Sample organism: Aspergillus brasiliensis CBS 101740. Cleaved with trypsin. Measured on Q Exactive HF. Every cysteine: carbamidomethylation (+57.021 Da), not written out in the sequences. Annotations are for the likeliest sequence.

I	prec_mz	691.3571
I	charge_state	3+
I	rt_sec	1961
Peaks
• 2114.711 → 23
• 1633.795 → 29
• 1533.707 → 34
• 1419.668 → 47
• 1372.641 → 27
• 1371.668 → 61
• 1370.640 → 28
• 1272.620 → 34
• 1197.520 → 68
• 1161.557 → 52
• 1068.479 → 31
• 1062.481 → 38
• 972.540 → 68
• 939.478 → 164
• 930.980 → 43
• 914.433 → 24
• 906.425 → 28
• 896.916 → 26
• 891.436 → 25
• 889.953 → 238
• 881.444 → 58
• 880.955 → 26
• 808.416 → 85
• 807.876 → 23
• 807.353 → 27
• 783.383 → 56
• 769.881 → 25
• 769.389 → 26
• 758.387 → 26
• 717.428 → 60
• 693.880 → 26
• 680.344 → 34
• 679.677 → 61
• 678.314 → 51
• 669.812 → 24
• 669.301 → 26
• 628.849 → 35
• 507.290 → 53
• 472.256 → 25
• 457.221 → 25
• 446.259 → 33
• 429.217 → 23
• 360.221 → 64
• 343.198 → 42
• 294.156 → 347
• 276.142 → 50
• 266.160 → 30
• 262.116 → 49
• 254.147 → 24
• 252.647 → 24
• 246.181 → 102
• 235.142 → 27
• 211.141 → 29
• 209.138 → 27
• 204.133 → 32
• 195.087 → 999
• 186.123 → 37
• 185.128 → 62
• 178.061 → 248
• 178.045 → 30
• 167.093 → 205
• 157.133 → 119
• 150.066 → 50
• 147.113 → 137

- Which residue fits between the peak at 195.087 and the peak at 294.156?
  Subtraction gives 99.069, which matches the residue mass of valine (V) (99.068).

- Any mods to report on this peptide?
  No, none to report.

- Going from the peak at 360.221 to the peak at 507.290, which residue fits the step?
  Gap: 147.069 | Match: phenylalanine (F) | Residue mass: 147.068

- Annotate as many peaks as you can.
    195.087 b2
  294.156 b3
  889.953 y15^2
  167.093 a2
  939.478 y16^2
  147.113 y1
  246.181 y2
  808.416 y14^2
  972.540 y9
  360.221 y3
  717.428 y6
  881.444 y15-NH3^2
  783.383 b14^2
  507.290 y4
  678.314 b12^2
  276.142 b3-H2O
  262.116 int. FN
  930.980 y16-NH3^2
  343.198 y3-NH3
  628.849 y11^2
  266.160 a3
  211.141 int. PL
  669.301 b6-H2O
  880.955 y15-H2O^2
  457.221 b4
  472.256 int. PLFN
  669.812 b12-NH3^2
  254.147 y4^2

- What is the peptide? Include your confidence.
  GHVYTEEQRPGTPLFNVK
Probability: 99%